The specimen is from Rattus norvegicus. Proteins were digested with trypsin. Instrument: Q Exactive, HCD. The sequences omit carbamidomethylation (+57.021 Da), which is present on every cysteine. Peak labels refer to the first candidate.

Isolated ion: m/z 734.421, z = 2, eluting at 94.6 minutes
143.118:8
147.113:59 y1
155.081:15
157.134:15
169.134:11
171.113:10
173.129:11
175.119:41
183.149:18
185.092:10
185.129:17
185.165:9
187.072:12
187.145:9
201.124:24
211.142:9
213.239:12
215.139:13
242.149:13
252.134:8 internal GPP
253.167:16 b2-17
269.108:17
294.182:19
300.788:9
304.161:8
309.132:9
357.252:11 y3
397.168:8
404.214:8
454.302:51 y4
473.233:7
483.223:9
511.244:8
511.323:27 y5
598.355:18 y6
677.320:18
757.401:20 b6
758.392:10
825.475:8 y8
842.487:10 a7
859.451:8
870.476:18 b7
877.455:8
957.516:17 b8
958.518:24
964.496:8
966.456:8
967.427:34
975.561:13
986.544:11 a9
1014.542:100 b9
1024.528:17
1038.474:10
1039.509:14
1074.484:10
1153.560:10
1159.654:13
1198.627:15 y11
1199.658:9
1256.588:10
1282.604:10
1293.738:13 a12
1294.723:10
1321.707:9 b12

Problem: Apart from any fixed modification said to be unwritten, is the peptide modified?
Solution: No modification to report.

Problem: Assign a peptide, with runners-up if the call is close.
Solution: LREMLNISGPPLK (confidence 99%)

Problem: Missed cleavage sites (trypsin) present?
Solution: Missed cleavage count: 1; located after R2.

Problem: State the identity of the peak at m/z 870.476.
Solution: The ion b7 gives the peak at m/z 870.476; it corresponds to the first 7 residues (LREMLNI), charge 1+.